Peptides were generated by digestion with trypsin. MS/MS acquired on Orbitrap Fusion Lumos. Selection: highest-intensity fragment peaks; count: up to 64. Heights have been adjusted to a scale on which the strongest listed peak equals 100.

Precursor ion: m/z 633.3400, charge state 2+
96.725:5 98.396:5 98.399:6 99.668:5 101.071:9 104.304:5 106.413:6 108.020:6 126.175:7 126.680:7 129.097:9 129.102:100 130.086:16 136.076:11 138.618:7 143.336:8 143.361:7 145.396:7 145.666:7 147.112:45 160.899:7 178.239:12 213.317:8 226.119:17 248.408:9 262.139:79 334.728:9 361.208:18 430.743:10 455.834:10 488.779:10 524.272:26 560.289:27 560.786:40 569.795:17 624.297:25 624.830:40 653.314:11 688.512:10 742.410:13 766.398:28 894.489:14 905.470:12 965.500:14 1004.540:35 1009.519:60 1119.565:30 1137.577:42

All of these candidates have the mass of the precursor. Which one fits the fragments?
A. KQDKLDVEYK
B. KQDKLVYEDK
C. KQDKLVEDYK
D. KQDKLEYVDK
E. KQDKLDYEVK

The answer is KQDKLEYVDK, option D.

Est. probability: 99%
Annotation: 101.07 Imm-Q; 129.10 y1-H2O; 130.09 y1-NH3; 136.08 Imm-Y; 147.11 y1; 262.14 y2; 361.21 y3; 524.27 y4; 560.29 b9++; 624.83 precursor-NH3++; 653.31 y5; 742.41 b6; 766.40 y6; 894.49 y7; 905.47 b7; 1004.54 b8; 1009.52 y8; 1119.57 b9; 1137.58 y9